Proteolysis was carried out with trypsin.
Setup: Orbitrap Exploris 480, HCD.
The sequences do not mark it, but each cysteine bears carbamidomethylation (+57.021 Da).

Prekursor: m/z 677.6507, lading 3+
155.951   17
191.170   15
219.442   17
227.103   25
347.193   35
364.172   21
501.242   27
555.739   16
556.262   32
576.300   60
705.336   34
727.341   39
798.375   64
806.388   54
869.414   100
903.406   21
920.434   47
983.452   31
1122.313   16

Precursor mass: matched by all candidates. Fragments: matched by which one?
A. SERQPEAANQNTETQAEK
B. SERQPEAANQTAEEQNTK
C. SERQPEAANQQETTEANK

A, sequence SERQPEAANQNTETQAEK. Per candidate, the matched b and y ions number 12 for A, 8 for B and 8 for C.

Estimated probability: 99%
Assignments: 347.19 is y3; 576.30 is y5; 705.34 is y6; 806.39 is y7; 920.43 is y8; 501.24 is b4; 727.34 is b6; 364.17 is b6++; 798.38 is b7; 869.41 is b8; 983.45 is b9; 556.26 is b10++; 903.41 is y8-NH3; 227.10 is PE internal